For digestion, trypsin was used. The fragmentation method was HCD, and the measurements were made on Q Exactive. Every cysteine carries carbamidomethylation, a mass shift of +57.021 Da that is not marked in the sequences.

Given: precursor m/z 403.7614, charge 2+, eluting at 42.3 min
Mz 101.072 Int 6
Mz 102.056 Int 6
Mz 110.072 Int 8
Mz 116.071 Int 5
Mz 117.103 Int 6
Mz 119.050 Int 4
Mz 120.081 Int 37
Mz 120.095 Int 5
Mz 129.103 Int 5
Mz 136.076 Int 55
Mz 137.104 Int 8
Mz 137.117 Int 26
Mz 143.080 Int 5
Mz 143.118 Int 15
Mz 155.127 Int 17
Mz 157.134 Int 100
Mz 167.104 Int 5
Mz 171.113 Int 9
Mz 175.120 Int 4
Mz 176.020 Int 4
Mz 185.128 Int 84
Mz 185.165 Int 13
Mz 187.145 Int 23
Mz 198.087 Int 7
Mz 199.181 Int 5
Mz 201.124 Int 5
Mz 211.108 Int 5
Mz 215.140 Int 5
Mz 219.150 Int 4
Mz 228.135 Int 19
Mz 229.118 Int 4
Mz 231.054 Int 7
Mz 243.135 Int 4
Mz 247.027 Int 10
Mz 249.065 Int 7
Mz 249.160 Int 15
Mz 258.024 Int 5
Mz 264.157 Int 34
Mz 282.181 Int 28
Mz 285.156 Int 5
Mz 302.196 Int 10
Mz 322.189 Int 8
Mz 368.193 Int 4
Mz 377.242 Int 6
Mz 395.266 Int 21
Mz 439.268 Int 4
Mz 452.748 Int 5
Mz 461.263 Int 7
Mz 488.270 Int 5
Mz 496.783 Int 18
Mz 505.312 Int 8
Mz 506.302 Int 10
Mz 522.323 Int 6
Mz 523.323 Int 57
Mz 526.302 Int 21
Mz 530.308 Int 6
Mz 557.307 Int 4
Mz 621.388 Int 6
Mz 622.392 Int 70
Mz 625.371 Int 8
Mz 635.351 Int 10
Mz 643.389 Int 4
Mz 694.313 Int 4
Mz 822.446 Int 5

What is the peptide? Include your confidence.
ALVQLPR[Label:13C(6)15N(4)]
Match confidence: high

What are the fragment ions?
a(2): 157.13
b(2): 185.13
b(6): 622.39
y(4): 523.32
y(2): 282.18
y(3): 395.27
int. VQ: 228.14
y(4)-H2O: 505.31
imm(Q): 101.07

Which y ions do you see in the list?
y2, y3 and y4.

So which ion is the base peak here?
For m/z 157.134, the assignment is a(2): the first 2 residues (AL), charge 1+, minus CO.